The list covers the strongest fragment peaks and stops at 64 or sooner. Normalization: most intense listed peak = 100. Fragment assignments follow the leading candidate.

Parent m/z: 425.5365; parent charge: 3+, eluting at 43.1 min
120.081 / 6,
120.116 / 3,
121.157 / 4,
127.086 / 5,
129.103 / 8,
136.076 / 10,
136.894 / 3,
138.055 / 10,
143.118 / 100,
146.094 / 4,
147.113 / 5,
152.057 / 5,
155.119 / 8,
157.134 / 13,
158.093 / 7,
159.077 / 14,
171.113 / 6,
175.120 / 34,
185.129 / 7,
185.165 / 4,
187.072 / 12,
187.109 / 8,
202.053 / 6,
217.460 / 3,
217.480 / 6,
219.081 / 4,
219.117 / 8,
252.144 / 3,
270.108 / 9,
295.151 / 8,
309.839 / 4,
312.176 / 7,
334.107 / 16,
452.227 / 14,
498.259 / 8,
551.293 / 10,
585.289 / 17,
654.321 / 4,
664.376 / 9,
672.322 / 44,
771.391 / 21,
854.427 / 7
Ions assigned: 175.120 y1; 312.176 y2; 498.259 y3; 585.289 y4; 672.322 y5; 771.391 y6; 171.113 b2; 158.093 y1-NH3; 295.151 y2-NH3; 854.427 y7-CH4SO; 143.118 a2; 159.077 DA-CO internal; 187.072 DA internal; 187.109 VS internal; 219.081 AM[Oxidation] internal; 334.107 DAM[Oxidation] internal
Top hit: GIDAM[Oxidation]VSSWHR (0.99)
Chemical formula: C54H83N17O17S
Theoretical neutral mass: 1273.5874 Da
Bond coverage: 7 of 10
Protein's organism: Proteus mirabilis
Stretches of unproven order: G1-I2, D3-M5

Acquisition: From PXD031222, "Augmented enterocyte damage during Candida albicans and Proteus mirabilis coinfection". The study's record names Candida albicans and Proteus mirabilis HI4320. Experimental condition: strain: HI4320; medium: KBM cell culture medium; treatment: none (unconditioned medium); time: 5 h. Digestion enzyme: trypsin. The mass spectrometer was Q Exactive HF.